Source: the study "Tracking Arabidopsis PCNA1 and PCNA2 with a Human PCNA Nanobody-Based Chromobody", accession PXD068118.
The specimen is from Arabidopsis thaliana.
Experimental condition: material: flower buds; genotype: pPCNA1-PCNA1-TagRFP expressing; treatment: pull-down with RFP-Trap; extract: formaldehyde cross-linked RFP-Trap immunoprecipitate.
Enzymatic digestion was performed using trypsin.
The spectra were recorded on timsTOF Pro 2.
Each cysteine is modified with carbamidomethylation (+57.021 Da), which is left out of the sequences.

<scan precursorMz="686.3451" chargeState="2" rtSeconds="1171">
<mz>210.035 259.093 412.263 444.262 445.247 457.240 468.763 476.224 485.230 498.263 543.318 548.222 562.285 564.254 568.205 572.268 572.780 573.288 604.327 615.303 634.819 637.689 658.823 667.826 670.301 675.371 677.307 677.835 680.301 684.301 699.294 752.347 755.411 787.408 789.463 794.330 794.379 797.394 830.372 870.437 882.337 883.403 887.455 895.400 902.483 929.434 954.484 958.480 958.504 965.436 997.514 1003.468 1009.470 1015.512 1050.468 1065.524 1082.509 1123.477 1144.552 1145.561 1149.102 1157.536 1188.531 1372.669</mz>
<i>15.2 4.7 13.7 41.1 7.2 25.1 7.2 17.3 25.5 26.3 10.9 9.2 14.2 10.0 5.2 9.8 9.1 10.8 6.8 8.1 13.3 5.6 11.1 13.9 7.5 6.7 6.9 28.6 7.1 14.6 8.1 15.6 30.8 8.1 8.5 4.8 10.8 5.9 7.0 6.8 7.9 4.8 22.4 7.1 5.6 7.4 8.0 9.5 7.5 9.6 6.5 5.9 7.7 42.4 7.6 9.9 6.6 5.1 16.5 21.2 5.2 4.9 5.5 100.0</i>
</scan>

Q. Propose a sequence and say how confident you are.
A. NIEGATENVTAPR (very high, 99%)

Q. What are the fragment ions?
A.
444.262: y4
543.318: y5
887.455: y8
958.504: y9
1015.512: y10
1144.552: y11
572.780: y11^2
485.230: b5
870.437: y8-NH3
997.514: y10-H2O
1082.509: b11-H2O
457.240: a5
677.835: precursor-NH3^2
1145.561: y11+i

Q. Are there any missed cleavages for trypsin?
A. Count: 0.

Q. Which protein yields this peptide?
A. folate gamma-glutamyl hydrolase (AT9943_LOCUS5850, A0A7G2E3Y8), residues 149 to 161 (shared; other genes: 4).

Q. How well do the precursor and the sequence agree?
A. The calculated m/z is 686.3468, so the error is -2.4 ppm.